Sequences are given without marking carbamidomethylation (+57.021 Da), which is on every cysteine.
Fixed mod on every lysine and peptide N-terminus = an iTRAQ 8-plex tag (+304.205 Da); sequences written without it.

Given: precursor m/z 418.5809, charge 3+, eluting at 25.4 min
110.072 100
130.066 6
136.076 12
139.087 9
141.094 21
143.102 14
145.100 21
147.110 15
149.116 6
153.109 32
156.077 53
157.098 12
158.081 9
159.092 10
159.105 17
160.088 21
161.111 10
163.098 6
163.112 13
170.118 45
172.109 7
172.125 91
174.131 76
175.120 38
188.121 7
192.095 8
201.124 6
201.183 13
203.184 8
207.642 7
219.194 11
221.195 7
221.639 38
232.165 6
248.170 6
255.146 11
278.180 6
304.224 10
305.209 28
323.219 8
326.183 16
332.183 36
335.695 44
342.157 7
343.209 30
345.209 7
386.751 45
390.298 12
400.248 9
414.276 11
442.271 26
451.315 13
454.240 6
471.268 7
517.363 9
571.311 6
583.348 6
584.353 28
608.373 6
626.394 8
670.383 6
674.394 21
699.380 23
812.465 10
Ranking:
* HLDLQPAR 0.99
Elemental formula: C48[13C]7H92N17[15N]O15; Bonds covered: 6 of 7; From protein: 3 beta-hydroxysteroid dehydrogenase/Delta 5-->4-isomerase type 1 (C7M84_012759, A0A423SY39); Location: 286-293; Taxon: Penaeus vannamei; Precursor neutral mass: 1252.721 Da; Residues the ladder does not order: P6-A7
Fragment matches: imm H = 110.072 | b3(2+) = 335.695 | y1 = 175.120 | b1(2+) = 221.639 | y3 = 343.209 | y5 = 584.353 | b1 = 442.271 | y6 = 699.380 | y3-17 = 326.183 | a1 = 414.276 | y7 = 812.465 | y4 = 471.268 | y3(2+) = 172.109 | b2(2+) = 278.180 | b3 = 670.383 | y4-17 = 454.240

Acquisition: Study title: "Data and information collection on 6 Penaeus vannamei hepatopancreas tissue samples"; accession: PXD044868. Sample organism: Penaeus vannamei. Recorded for this sample: material: hepatopancreas; treatment: white spot syndrome virus infection; time: 12 h post infection. The peptides come from proteins digested with trypsin. Source instrument: Q Exactive HF.